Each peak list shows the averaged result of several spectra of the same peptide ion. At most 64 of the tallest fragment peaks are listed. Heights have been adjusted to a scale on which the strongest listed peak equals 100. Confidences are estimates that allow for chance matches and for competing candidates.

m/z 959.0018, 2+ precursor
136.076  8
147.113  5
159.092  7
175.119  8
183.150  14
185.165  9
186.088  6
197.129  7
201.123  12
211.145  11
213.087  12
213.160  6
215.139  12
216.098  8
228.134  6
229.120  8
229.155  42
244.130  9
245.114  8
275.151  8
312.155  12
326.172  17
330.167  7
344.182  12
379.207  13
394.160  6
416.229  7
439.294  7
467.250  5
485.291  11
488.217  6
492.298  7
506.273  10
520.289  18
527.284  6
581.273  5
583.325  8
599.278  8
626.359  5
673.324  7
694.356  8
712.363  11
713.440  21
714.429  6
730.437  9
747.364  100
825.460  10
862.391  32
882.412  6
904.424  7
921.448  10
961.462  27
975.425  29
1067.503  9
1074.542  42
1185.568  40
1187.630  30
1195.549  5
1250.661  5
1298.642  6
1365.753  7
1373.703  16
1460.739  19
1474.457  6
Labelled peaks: 747.36 y7, 1074.54 y10, 862.39 y8, 1187.63 y11, 961.46 y9, 1460.74 y13, 326.17 b3-H2O, 1373.70 y12, 213.09 b2-H2O, 312.16 VDP internal, 344.18 b3, 712.36 b6-H2O, 416.23 STAR internal, 159.09 W immonium
Hits:
  ETILSWLLVDPSSTARE - 0.99
Modified residues: none
Molecular formula: C85H137N21O29
Cleavages seen: 8 of 16
Residues whose order the peaks leave open: E1-I3, P11-E17

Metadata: Species: Escherichia coli. Fragmentation was carried out by HCD.